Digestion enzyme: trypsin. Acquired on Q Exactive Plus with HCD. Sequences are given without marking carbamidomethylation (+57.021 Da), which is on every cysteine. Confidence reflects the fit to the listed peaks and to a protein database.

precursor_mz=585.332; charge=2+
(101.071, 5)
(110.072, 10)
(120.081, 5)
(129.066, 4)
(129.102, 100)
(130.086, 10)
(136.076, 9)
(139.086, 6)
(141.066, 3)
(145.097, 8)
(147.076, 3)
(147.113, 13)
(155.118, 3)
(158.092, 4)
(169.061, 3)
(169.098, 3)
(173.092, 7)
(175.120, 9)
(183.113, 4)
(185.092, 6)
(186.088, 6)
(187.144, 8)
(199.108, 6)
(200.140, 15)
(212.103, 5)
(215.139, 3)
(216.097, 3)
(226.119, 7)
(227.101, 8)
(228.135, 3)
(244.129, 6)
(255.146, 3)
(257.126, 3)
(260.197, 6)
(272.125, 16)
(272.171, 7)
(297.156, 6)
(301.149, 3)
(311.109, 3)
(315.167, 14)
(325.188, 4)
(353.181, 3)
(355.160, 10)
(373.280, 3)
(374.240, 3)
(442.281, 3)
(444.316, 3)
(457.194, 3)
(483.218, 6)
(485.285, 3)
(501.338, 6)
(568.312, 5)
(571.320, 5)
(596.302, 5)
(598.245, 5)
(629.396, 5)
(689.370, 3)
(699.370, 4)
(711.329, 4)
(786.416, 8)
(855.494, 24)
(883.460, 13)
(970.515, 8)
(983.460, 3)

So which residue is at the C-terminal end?
Lysine, K.

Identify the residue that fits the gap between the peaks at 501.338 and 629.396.
The interval measures 128.058 and matches glutamine (Q), residue mass 128.059.

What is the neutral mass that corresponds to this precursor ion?
The expression (m/z − 1.00728) × 2 evaluates to 1168.649 Da.

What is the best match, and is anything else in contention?
* AKDPEQGALLK (0.99)

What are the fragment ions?
101.07 [Q immonium], 129.10 [y1-H2O], 130.09 [y1-NH3], 147.11 [y1], 183.11 [b2-NH3], 200.14 [b2], 257.13 [internal QGA], 260.20 [y2], 297.16 [b3-H2O], 315.17 [b3], 355.16 [b7-NH3++], 373.28 [y3], 444.32 [y4], 483.22 [internal PEQGA], 501.34 [y5], 596.30 [internal PEQGAL], 629.40 [y6], 855.49 [y8], 970.52 [y9]

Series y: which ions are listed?
y1, y2, y3, y4, y5, y6, y8 and y9.

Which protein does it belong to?
Chlorophyll a-b binding protein CP26, chloroplastic (LHCB5, Q9XF89), residues 212 to 222 (shared; other genes: 2).

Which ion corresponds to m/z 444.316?
m/z 444.316 = y4; the last 4 residues (ALLK), charge 1+.